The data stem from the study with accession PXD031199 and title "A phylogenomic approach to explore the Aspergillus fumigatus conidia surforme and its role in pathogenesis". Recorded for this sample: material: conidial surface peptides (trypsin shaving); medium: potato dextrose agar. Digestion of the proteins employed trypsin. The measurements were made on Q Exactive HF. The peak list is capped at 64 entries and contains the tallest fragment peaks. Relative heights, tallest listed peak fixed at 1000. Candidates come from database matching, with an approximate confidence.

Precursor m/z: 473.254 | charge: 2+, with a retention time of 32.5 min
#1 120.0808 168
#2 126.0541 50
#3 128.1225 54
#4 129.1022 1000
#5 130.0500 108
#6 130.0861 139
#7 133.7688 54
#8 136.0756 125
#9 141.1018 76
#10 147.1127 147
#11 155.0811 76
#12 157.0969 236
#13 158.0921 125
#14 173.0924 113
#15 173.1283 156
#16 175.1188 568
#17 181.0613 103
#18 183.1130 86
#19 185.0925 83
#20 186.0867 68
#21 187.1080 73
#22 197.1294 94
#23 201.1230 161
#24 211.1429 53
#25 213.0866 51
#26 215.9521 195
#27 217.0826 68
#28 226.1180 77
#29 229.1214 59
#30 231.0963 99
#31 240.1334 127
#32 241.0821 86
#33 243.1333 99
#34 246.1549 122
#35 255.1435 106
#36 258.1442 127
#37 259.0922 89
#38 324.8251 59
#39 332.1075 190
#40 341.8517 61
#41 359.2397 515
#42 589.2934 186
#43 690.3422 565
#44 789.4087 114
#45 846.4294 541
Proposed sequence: VGVTDDIAR
ID confidence: 99%
Chemical formula: C39H68N12O15
Calculated mass: 944.4927 Da
Cleavages seen: 7 of 8
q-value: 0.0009
Observed mass: 944.493 Da
Labelled peaks:
#1 120.0808 168 (unassigned)
#2 126.0541 50 (unassigned)
#3 128.1225 54 (unassigned)
#4 129.1022 1000 (a2)
#5 130.0500 108 (unassigned)
#6 130.0861 139 (unassigned)
#7 133.7688 54 (unassigned)
#8 136.0756 125 (unassigned)
#9 141.1018 76 (unassigned)
#10 147.1127 147 (unassigned)
#11 155.0811 76 (unassigned)
#12 157.0969 236 (b2)
#13 158.0921 125 (y1-NH3)
#14 173.0924 113 (unassigned)
#15 173.1283 156 (internal VT-CO)
#16 175.1188 568 (y1)
#17 181.0613 103 (unassigned)
#18 183.1130 86 (internal VT-H2O)
#19 185.0925 83 (unassigned)
#20 186.0867 68 (unassigned)
#21 187.1080 73 (unassigned)
#22 197.1294 94 (unassigned)
#23 201.1230 161 (internal VT)
#24 211.1429 53 (unassigned)
#25 213.0866 51 (unassigned)
#26 215.9521 195 (unassigned)
#27 217.0826 68 (internal TD)
#28 226.1180 77 (unassigned)
#29 229.1214 59 (y4-NH3^2)
#30 231.0963 99 (unassigned)
#31 240.1334 127 (internal GVT-H2O)
#32 241.0821 86 (unassigned)
#33 243.1333 99 (unassigned)
#34 246.1549 122 (y2)
#35 255.1435 106 (unassigned)
#36 258.1442 127 (internal GVT)
#37 259.0922 89 (unassigned)
#38 324.8251 59 (unassigned)
#39 332.1075 190 (internal TDD)
#40 341.8517 61 (unassigned)
#41 359.2397 515 (y3)
#42 589.2934 186 (y5)
#43 690.3422 565 (y6)
#44 789.4087 114 (y7)
#45 846.4294 541 (y8)